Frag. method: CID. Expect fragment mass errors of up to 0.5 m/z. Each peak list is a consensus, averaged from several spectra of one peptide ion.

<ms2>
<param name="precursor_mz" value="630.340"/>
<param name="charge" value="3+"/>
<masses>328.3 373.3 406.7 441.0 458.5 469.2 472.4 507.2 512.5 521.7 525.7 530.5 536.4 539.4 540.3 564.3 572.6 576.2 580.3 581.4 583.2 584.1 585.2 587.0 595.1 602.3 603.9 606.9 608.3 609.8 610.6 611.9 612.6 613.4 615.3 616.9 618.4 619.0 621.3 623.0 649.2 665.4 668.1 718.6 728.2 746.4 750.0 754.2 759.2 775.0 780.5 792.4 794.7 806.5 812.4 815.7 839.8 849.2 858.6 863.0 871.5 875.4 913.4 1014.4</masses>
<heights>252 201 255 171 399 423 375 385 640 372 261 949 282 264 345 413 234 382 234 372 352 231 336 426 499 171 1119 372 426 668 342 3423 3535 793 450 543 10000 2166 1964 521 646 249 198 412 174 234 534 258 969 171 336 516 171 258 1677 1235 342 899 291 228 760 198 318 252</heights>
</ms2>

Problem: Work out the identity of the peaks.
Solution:
mz,ion
373.3,y3 +IIK
536.4,y4 +Y
665.4,y5 +E
812.4,y6 +F
913.4,y7 +T
564.3,y9++ +LT
649.2,b6
875.4,b8 +LL
759.2,b13++
815.7,b14++ +I
611.9,y10-H2O++
849.2,y14-H2O++
530.5,b10-H2O++
603.9,b11-H2O++
621.3,y10++ or a6

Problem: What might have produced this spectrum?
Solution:
#1 SSNFNVLLTTFEYIIK: 99%

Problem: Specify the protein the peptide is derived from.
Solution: SWI/SNF chromatin-remodeling complex subunit snf22 (snf22, O94421), residues 965 to 980.

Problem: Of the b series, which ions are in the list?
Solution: b6, b8, b13 and b14.